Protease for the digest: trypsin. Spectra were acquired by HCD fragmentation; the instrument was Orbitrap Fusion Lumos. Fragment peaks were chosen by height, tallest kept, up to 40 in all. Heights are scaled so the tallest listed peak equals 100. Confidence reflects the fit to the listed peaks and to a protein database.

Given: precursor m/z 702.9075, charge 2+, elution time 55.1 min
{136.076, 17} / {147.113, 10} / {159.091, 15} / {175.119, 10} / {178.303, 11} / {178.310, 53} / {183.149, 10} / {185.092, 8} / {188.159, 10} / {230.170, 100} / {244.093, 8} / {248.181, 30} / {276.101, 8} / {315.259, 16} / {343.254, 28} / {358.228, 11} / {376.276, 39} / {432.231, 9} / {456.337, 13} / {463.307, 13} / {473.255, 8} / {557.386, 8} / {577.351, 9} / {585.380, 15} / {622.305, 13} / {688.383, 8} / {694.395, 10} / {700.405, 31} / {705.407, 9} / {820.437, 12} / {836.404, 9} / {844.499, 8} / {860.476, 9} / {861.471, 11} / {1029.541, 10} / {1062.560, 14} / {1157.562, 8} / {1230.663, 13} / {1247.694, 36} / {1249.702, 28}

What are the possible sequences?
(+229.16)-LLEDQNSK(+229.16)
Chance of being right: 0.99
Other contenders: none in contention

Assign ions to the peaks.
230.170 [cleaved tag] | 315.259 [a1] | 343.254 [b1] | 376.276 [y1] | 456.337 [b2] | 463.307 [y2] | 557.386 [a3] | 577.351 [y3] | 585.380 [b3] | 688.383 [y4-NH3] | 694.395 [p-NH3++] | 700.405 [b4] | 705.407 [y4] | 820.437 [y5] | 1029.541 [b7] | 1062.560 [y7]

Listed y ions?
y1, y2, y3, y4, y5 and y7.

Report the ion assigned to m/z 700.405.
m/z 700.405 is b4: the first 4 residues (LLED), charge 1+.